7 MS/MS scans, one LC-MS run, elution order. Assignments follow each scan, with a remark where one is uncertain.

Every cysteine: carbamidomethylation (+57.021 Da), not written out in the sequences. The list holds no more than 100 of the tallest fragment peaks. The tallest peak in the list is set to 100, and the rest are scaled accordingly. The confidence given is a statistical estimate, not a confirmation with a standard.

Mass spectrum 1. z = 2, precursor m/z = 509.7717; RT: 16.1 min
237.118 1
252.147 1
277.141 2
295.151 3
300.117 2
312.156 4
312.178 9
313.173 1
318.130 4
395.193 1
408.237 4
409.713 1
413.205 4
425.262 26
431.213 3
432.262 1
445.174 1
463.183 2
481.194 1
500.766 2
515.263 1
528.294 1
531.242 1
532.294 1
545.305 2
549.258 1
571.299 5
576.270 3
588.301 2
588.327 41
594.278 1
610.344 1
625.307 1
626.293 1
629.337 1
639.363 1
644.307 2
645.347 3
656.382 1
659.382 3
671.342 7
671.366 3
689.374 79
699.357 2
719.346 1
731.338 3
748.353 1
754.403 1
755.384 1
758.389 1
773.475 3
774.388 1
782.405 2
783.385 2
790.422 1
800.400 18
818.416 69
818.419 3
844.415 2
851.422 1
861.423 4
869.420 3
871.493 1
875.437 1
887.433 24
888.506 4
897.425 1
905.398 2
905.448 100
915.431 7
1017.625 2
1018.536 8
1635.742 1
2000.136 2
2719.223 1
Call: LSETYLHR
Chance of being right: 99%
Chemical formula: C45H71N13O14 | Precursor error: +4.4 ppm | Matched intensity: 82% | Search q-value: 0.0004 | Stretches of unproven order: none
Matched peaks: 312.178 = y2, 425.262 = y3, 588.327 = y4, 689.374 = y5, 818.416 = y6, 409.713 = y6++, 905.448 = y7, 431.213 = b4, 594.278 = b5, 844.415 = b7, 295.151 = y2-NH3, 408.237 = y3-NH3, 571.299 = y4-NH3, 671.366 = y5-H2O, 800.400 = y6-H2O, 887.433 = y7-H2O, 312.156 = b3-H2O, 413.205 = b4-H2O, 576.270 = b5-H2O, 500.766 = precursor-H2O++, 1018.536 = precursor, 300.117 = int. SET-H2O, 318.130 = int. SET, 481.194 = int. SETY, 515.263 = int. TYLH

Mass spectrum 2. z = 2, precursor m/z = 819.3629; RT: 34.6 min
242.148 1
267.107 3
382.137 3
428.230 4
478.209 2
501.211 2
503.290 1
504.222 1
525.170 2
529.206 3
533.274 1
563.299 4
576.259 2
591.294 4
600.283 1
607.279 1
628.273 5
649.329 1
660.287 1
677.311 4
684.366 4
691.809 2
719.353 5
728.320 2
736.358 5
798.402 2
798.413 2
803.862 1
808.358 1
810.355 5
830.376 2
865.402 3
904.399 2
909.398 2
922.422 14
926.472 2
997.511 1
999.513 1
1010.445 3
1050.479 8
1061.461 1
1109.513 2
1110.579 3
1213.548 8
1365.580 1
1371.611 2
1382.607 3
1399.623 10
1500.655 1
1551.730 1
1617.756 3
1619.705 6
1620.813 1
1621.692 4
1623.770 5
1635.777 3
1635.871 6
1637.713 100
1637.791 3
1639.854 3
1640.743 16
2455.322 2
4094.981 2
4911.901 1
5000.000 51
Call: HEDFVTTMTANEDK
Chance of being right: 90%
Chemical formula: C68H104N18O27S | Precursor error: +4.5 ppm | Matched intensity: 40% | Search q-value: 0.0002 | Stretches of unproven order: A10-K14
Matched peaks: 576.259 = y5, 677.311 = y6, 808.358 = y7, 909.398 = y8, 1010.445 = y9, 1109.513 = y10, 1371.611 = y12, 1500.655 = y13, 267.107 = b2, 382.137 = b3, 529.206 = b4, 628.273 = b5, 830.376 = b7, 660.287 = y6-NH3, 501.211 = a4, 810.355 = precursor-H2O++, 1637.713 = precursor

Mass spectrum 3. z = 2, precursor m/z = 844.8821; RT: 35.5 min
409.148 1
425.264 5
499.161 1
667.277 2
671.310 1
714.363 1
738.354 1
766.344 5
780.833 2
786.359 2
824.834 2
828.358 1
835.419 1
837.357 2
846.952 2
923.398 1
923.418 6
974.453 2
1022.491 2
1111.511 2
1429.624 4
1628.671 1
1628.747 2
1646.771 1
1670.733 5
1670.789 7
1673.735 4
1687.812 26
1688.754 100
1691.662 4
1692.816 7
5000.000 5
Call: KMEDYVHDMDHIR
Chance of being right: 90%
Chemical formula: C71H109N21O23S2 | Precursor error: +3.0 ppm | Matched intensity: 62% | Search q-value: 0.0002 | Stretches of unproven order: E3-Y5, D8-D10, H11-R13
Matched peaks: 425.264 = y3, 786.359 = y6, 923.418 = y7, 1022.491 = y8, 1429.624 = y11, 780.833 = y12++, 667.277 = b5, 766.344 = b6, 738.354 = a6, 1688.754 = precursor

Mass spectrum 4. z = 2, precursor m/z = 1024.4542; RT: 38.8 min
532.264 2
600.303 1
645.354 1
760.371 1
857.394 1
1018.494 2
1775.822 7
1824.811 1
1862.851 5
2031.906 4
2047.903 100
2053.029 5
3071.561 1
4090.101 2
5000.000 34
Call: SHVAHLDSMTCIENYDR
Chance of being right: 60%
Matched peaks: 532.264 = b5, 645.354 = b6, 760.371 = b7, 2047.903 = precursor

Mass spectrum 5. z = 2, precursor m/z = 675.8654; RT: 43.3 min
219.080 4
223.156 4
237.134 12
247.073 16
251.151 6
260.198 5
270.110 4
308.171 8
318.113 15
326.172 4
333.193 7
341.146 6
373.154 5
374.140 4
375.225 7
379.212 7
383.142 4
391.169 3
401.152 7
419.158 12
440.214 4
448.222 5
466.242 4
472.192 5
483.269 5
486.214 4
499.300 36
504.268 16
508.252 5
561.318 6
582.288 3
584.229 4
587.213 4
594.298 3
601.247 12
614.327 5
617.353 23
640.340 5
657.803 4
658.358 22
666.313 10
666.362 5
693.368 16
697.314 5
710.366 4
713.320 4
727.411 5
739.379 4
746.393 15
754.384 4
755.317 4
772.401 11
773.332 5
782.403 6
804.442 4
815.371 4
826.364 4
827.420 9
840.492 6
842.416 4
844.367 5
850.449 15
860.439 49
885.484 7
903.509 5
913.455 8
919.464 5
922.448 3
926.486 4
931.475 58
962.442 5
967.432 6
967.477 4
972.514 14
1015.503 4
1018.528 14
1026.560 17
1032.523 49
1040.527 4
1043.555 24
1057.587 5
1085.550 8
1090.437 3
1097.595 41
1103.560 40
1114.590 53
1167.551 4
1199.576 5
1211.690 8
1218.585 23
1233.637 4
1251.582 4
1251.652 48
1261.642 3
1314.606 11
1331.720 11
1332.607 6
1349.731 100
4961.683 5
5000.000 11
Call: VHAASINPIDWK
Chance of being right: 99%
Chemical formula: C62H95N17O17 | Precursor error: +5.2 ppm | Matched intensity: 25% | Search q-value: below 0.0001 | Stretches of unproven order: P8-I9, W11-K12
Matched peaks: 333.193 = y2, 448.222 = y3, 658.358 = y5, 772.401 = y6, 885.484 = y7, 972.514 = y8, 1043.555 = y9, 1114.590 = y10, 1251.652 = y11, 237.134 = b2, 308.171 = b3, 379.212 = b4, 466.242 = b5, 693.368 = b7, 903.509 = b9, 1018.528 = b10, 640.340 = y5-H2O, 754.384 = y6-H2O, 1233.637 = y11-H2O, 561.318 = b6-H2O, 594.298 = b11-NH3++, 326.172 = int. PID, 440.214 = int. NPID
Probable second peptide in the scan: MDATANELEDIK (2+, m/z 675.32): 247.073 = b2, 260.198 = y2, 318.113 = b3, 375.225 = y3, 419.158 = b4, 504.268 = y4, 617.353 = y5, 746.393 = y6, 860.439 = y7, 931.475 = y8, 1032.523 = y9, 1090.437 = b10, 1103.560 = y10, 1218.585 = y11

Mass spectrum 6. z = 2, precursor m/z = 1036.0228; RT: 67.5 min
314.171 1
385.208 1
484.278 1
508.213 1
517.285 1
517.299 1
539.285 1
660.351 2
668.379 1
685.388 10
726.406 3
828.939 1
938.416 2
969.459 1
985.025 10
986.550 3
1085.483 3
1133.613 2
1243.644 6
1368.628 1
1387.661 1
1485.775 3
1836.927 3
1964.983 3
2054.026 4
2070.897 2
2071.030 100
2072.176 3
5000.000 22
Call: SFYQFQHFSTIPALQEK
Chance of being right: 90%
Chemical formula: C98H139N23O27 | Precursor error: +4.8 ppm | Matched intensity: 65% | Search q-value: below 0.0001 | Stretches of unproven order: S1-F2, Y3-H7, S9-I11, P12-A13, L14-K17
Matched peaks: 517.299 = y4, 685.388 = y6, 986.550 = y9, 1133.613 = y10, 1836.927 = y15, 938.416 = b7, 1085.483 = b8, 508.213 = b4-H2O, 1368.628 = b11-H2O, 2071.030 = precursor

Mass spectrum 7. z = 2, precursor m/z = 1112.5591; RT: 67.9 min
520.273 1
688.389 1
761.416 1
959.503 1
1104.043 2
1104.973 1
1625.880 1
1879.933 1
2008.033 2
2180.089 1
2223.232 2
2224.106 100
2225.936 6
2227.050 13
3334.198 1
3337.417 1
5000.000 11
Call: TDKPIAWFFNDQQIQSGTK
Chance of being right: 90%
Chemical formula: C101H150N26O31 | Precursor error: +3.4 ppm | Matched intensity: 74% | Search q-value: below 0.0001 | Stretches of unproven order: T1-D2, P4-F8, F9-Q12, Q13-I14, Q15-K19
Matched peaks: 520.273 = y5, 761.416 = y7, 1879.933 = y16, 2008.033 = y17, 959.503 = b8, 1104.043 = precursor-NH3++, 2224.106 = precursor

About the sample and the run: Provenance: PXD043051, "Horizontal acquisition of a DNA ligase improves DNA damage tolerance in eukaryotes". The sample derives from Adineta vaga. Sample details: material: whole animal soluble protein extract. Protein digestion was performed with trypsin. Instrument of acquisition: timsTOF Pro.